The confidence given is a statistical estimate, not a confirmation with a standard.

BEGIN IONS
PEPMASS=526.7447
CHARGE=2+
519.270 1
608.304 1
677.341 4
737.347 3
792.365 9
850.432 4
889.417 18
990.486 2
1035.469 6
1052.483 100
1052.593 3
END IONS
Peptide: YPDC[+57.0215]K[+86.0368]QR, fairly high, 90%
Molecular formula: C44H69N13O15S
Monoisotopic mass: 1051.4757 Da
Precursor mass error: -0.8 ppm
Explained intensity: 86%
Bonds covered: 3 of 6
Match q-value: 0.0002
Protein's organism: Mus musculus
Neutral mass: 1051.475 Da
Residues the ladder does not order: C4-R7
Fragment annotation: 677.341 (y4); 792.365 (y5); 889.417 (y6); 1052.483 (p)

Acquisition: The sample was obtained from Mus musculus. Experimental condition: material: kidney. Cleaved with trypsin. Instrument = timsTOF Pro. Processing: isotope clusters collapsed and converted to charge 1; other peaks left as measured.